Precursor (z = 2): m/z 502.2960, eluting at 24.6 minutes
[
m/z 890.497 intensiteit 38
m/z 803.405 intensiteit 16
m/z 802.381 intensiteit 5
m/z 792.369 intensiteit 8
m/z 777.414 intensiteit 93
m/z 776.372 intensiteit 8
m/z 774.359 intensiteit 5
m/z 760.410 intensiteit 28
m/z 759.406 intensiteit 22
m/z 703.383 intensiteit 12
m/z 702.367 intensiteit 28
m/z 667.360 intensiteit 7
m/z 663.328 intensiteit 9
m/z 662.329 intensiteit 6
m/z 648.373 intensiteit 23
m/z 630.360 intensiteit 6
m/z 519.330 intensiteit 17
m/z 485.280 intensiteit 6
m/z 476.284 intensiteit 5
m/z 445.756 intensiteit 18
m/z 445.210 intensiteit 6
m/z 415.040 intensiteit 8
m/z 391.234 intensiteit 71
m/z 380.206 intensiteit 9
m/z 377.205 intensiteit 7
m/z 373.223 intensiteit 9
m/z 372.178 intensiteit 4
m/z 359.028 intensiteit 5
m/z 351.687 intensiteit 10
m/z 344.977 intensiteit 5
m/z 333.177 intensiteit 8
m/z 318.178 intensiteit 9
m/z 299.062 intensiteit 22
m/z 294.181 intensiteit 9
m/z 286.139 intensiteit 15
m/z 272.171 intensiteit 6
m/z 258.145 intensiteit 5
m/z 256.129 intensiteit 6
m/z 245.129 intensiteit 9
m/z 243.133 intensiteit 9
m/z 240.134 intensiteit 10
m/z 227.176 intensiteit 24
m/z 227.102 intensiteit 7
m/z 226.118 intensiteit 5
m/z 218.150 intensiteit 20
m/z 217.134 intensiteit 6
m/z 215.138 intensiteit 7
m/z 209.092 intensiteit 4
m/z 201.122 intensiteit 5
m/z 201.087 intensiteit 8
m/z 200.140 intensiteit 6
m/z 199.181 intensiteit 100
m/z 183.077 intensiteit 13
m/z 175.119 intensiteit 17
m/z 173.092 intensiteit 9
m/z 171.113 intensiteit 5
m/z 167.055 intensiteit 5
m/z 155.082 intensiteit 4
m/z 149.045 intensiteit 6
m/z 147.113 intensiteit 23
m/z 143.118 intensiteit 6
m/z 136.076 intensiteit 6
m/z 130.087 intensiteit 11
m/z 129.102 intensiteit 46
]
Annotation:
y1: 147.113
y2: 294.181
y3: 391.234
y4: 519.330
y5: 648.373
y6: 777.414
y7: 890.497
y7^2: 445.756
b2: 227.176
y1-18: 129.102
y1-17: 130.087
y3-18: 373.223
y5-18: 630.360
y6-18: 759.406
y6-18^2: 380.206
a2: 199.181
LE-28 internal: 215.138
PF-28 internal: 217.134
EK-18 internal: 240.134
LE internal: 243.133
PF internal: 245.129
EK internal: 258.145
LEE internal: 372.178
Best match: LLEEKPFK (0.99)
Elemental formula: C48H78N10O13
Monoisotopic mass: 1002.5750 Da
Precursor mass error: +2.5 ppm
Measured neutral mass: 1002.577 Da
Order not shown by the fragments: none

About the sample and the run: Species: Moorella thermoacetica ATCC 39073. Experimental condition: strain: ATCC 39073. The digestion used trypsin. The instrument in this experiment was Orbitrap Fusion Lumos; ions were fragmented by HCD.